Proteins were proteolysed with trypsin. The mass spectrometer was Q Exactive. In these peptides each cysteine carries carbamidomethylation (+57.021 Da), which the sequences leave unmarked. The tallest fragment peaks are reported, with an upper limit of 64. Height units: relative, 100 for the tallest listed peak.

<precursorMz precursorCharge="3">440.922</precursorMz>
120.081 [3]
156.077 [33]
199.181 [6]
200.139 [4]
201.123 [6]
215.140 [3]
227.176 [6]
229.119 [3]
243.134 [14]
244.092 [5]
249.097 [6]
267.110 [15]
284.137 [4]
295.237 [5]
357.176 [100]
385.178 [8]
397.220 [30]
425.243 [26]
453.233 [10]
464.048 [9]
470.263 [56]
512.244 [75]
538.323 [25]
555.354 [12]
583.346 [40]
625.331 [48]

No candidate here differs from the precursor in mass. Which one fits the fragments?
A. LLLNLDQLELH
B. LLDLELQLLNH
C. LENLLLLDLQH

C, sequence LENLLLLDLQH. Ion matches (b and y): 2 for A, 2 for B and 9 for C.

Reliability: 99%
Peaks accounted for:
357.176,b3
512.244,y4
470.263,b4
625.331,y5
583.346,b5
156.077,y1
397.220,y3
267.110,y2-NH3
243.134,b2
555.354,a5
453.233,b4-NH3
227.176,internal-LL
199.181,internal-LL-CO
201.123,internal-LD-CO
244.092,internal-EN
284.137,y2
229.119,internal-LD
215.140,a2